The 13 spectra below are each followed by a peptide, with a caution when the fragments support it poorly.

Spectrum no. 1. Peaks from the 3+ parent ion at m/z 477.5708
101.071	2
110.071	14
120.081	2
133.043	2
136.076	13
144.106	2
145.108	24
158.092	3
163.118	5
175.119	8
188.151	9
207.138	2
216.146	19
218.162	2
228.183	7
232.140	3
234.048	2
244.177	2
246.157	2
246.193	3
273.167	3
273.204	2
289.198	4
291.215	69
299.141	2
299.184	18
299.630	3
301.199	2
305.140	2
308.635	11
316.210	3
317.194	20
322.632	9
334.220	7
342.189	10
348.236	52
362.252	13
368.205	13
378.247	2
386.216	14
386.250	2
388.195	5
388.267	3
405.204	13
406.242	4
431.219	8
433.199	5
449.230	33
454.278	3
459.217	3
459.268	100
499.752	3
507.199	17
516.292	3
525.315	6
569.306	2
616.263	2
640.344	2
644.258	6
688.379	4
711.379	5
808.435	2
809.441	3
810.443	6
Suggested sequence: unidentified

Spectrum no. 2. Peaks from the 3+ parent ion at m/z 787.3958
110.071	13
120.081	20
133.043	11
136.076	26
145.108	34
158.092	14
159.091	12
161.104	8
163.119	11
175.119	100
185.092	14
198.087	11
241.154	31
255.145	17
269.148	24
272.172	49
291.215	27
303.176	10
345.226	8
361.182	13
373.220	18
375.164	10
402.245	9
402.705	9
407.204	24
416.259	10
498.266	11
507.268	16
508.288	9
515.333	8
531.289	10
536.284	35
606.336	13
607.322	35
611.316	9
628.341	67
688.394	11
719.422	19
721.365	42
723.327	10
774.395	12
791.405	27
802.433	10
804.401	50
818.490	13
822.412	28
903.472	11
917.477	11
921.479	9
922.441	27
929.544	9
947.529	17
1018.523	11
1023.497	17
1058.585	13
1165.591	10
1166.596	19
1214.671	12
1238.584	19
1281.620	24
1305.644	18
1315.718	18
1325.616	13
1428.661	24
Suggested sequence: no confident match

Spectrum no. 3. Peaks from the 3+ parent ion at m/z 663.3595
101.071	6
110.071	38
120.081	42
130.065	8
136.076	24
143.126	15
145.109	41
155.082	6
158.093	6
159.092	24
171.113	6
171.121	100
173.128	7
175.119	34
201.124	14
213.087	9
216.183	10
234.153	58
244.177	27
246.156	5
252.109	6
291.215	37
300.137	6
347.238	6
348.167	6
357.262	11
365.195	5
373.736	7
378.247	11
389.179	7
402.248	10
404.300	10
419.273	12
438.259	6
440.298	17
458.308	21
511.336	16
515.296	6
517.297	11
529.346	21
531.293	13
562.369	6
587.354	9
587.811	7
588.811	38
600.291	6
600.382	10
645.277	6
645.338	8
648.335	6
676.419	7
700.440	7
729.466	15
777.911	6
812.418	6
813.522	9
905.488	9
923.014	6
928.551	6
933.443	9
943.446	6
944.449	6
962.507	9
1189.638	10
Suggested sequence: unidentified

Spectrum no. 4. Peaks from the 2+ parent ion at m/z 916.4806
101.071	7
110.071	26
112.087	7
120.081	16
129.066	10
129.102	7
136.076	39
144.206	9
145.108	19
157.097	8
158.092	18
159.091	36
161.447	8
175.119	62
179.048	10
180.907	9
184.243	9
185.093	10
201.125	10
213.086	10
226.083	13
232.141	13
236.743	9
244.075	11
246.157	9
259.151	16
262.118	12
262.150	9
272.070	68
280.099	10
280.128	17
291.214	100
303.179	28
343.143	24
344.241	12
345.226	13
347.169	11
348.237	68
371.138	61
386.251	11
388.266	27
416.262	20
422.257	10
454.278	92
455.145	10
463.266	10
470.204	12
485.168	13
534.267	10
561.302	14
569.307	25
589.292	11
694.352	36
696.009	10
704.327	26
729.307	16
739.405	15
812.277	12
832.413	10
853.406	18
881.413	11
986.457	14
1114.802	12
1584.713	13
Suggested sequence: no confident match

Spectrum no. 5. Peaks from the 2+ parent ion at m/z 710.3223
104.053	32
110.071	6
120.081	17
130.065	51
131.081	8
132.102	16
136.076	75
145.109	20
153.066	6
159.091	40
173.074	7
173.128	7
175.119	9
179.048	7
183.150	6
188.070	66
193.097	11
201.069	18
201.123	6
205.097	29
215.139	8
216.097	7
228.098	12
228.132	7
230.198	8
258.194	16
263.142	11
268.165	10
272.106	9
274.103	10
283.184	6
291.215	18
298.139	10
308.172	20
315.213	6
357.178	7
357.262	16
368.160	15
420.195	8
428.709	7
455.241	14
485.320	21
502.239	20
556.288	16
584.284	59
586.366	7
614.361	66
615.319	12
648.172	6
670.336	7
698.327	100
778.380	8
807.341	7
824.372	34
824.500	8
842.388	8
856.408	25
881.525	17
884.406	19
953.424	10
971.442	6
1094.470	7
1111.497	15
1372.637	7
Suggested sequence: none found

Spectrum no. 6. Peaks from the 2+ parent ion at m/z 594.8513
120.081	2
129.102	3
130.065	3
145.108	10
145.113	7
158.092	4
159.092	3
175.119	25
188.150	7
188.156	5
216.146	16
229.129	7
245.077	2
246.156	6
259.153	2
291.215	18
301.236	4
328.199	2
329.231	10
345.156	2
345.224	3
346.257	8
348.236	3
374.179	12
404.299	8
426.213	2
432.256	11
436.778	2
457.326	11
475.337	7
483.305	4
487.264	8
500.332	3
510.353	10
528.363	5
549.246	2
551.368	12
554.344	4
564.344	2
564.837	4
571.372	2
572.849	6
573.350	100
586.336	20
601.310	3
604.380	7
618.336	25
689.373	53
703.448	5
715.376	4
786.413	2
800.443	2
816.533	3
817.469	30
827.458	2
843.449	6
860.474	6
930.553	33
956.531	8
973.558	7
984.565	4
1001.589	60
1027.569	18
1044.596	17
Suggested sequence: none found

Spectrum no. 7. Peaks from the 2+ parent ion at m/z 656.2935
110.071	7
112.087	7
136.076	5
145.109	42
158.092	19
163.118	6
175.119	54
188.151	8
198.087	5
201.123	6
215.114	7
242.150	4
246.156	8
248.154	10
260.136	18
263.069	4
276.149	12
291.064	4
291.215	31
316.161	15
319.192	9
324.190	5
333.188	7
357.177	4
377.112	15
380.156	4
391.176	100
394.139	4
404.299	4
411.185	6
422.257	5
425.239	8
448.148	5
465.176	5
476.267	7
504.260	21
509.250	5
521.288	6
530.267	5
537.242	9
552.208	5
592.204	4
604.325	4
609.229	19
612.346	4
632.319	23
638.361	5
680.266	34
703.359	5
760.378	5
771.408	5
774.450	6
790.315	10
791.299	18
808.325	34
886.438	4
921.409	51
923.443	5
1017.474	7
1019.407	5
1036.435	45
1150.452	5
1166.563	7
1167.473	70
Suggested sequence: unknown

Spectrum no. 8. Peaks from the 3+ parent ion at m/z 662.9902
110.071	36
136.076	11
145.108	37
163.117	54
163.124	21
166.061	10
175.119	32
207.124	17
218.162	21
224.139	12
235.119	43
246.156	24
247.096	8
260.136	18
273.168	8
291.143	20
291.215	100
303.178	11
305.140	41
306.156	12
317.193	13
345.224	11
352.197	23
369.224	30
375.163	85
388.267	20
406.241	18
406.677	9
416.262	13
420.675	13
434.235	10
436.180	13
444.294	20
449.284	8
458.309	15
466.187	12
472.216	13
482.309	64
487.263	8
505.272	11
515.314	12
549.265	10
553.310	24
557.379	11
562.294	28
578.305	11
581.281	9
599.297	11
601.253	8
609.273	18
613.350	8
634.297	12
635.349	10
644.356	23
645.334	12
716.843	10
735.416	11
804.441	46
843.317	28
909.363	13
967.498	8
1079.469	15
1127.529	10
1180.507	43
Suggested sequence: unassigned

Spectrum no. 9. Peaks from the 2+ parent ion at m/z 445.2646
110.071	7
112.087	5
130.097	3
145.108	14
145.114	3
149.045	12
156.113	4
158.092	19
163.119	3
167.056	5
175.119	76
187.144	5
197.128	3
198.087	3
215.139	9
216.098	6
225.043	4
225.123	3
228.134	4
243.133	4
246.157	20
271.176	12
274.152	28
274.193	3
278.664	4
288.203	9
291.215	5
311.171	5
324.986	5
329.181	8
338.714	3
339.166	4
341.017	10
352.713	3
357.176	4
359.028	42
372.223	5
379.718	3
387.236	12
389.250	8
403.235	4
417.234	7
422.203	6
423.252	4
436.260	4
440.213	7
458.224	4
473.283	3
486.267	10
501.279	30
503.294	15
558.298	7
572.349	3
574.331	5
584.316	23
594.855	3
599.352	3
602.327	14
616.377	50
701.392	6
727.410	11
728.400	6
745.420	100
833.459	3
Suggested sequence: no peptide assigned

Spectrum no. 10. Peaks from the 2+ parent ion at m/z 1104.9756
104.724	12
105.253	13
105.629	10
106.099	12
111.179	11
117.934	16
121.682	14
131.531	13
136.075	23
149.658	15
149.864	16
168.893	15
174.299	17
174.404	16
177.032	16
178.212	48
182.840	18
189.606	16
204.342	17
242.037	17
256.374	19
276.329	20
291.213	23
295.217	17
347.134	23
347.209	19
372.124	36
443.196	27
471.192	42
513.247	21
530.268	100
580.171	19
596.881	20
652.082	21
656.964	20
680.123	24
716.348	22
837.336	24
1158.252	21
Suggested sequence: not identified

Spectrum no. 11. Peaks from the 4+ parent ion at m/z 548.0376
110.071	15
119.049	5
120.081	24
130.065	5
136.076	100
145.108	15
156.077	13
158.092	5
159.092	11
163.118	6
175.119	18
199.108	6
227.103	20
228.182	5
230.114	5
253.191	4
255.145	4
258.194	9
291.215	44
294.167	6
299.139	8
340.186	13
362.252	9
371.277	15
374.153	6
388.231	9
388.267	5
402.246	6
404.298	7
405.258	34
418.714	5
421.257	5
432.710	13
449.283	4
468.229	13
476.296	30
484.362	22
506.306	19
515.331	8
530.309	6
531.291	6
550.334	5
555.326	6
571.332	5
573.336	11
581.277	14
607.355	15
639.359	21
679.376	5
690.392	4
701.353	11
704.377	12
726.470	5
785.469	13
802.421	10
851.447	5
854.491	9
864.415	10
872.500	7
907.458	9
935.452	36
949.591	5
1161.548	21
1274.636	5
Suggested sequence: not identified

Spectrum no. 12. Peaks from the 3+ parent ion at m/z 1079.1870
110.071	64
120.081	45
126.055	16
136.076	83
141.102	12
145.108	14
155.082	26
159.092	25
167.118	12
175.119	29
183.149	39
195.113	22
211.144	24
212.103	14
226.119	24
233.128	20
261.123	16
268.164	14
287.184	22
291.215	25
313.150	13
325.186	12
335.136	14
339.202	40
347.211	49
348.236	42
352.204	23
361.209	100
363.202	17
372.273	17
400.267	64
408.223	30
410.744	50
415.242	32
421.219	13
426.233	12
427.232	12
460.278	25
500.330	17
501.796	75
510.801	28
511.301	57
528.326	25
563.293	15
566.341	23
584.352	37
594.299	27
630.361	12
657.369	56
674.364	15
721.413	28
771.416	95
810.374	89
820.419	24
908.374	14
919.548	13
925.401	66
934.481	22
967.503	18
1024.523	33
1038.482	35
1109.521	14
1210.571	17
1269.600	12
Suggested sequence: unassigned

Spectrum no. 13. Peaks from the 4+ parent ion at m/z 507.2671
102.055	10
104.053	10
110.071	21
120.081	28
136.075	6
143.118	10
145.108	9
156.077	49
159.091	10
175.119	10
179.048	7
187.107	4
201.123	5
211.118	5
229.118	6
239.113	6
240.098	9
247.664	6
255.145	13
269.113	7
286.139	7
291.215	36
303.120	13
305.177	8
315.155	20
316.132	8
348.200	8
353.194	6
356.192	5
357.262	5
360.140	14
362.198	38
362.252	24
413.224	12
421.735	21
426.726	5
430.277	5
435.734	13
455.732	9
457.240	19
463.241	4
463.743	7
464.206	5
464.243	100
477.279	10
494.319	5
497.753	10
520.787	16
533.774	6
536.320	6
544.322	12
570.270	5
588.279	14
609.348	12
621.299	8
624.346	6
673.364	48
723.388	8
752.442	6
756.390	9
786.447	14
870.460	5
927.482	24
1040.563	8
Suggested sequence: unknown

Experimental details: This one is from Mus musculus. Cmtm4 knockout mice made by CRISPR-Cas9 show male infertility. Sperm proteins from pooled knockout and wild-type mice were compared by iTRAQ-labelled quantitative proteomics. Experimental condition: material: sperm; itraq mix: Cmtm4 knockout and wild type. Enzymatic digestion was performed using trypsin. The instrument in this experiment was Q Exactive.